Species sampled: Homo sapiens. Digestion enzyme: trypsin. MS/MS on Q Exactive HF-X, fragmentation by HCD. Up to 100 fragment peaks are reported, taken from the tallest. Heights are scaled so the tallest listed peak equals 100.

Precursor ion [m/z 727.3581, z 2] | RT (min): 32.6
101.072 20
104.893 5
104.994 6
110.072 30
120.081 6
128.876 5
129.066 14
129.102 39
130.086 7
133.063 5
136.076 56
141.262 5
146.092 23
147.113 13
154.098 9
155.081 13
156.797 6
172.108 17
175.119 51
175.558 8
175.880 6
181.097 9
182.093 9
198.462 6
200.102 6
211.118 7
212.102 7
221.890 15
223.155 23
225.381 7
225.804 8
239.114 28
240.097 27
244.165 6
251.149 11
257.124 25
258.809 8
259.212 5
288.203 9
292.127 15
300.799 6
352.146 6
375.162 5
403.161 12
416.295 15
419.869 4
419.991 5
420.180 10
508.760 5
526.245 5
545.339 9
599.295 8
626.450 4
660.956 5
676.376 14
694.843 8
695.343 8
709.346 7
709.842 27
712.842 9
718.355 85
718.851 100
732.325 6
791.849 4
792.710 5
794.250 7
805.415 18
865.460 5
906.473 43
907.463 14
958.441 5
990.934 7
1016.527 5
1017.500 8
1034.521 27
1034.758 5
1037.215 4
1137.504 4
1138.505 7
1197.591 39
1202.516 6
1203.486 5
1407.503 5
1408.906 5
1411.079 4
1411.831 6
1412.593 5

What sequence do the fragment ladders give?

Precursor record: m/z 727.3581 | charge 2+ | neutral mass 1452.702 Da.

Starting from water plus a proton (19.018), the y series reads from the C-terminus:
y1 175.119: +156.101 = R
y2 288.203: +113.084 = L/I
y3 416.295: +128.092 = K
y4 545.339: +129.044 = E
y5 676.376: +131.037 = M
y6 805.415: +129.039 = E
y7 906.473: +101.058 = T
y8 1034.521: +128.048 = Q
y9 1197.591: +163.070 = Y
Final y -> MH+: 256.12 = maybe Q + Q

The b ladder begins at 1.007 (a proton) and is read from the N-terminus:
b2 257.124: +256.117 = maybe Q + Q
b3 420.180: +163.056 = Y

Putting the steps together: {256.117}YQTEMEKLR. This is not a full sequence. Any L could be I.

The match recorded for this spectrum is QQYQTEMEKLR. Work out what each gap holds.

QQ weighs 256.117, for the gap of 256.117.
The whole peptide comes to 1452.703 Da, against 1452.702 measured.

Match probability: 99%
Fragment ions:
mz,ion
101.07,a1
136.08,imm Y
175.12,y1
239.11,b2-H2O
240.10,b2-NH3
257.12,b2
288.20,y2
292.13,QY internal
403.16,b3-NH3
416.30,y3
420.18,b3
508.76,y8-H2O++
545.34,y4
599.30,y9++
676.38,y5
718.36,prec-H2O++
718.85,prec-NH3++
805.42,y6
906.47,y7
1016.53,y8-H2O
1017.50,y8-NH3
1034.52,y8
1197.59,y9